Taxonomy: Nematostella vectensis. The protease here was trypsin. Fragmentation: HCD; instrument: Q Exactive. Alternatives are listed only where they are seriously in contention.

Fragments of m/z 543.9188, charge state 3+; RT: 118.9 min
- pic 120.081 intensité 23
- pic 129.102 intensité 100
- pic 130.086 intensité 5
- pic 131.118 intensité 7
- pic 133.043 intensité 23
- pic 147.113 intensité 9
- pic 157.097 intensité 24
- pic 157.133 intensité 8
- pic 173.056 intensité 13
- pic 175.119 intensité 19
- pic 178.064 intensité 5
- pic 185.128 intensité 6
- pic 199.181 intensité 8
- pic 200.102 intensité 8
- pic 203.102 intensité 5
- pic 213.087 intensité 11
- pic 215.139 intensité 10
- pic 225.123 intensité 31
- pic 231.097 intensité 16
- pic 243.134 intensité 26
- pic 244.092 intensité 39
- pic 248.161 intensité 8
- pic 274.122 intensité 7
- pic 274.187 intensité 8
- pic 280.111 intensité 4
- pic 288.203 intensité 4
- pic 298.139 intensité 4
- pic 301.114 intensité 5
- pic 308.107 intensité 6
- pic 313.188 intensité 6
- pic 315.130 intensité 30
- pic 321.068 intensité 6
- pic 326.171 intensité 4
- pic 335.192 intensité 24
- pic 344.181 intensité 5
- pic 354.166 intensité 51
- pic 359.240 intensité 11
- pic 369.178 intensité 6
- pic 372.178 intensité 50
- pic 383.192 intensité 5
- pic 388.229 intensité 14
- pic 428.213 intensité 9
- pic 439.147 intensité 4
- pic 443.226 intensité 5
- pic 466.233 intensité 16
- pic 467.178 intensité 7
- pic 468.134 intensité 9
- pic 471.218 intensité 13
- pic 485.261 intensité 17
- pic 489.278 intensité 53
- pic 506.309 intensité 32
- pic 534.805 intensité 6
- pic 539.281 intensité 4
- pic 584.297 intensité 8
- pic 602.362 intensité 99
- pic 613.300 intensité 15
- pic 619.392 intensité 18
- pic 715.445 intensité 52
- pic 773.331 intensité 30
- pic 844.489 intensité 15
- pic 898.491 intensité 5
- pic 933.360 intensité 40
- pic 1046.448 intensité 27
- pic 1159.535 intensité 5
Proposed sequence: GVDGAAILC(+57.02)C(+57.02)FMSTK
Posterior probability: 99%
Alternatives: nothing close
Error: -0.9 ppm; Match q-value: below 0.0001; Species: Nematostella vectensis
Peak labels: 120.081 = imm(F); 129.102 = a2; 130.086 = y1-NH3; 133.043 = imm(C(cam)); 147.113 = y1; 157.097 = b2; 200.102 = int GAA; 244.092 = int DGA; 248.161 = y2; 313.188 = int GAAI; 315.130 = int DGAA; 335.192 = y3; 439.147 = int C(+57.02)FM; 443.226 = a6; 466.233 = y4; 468.134 = int C(+57.02)C(+57.02)F; 471.218 = b6; 584.297 = b7; 613.300 = y5; 773.331 = y6; 933.360 = y7; 1046.448 = y8; 1159.535 = y9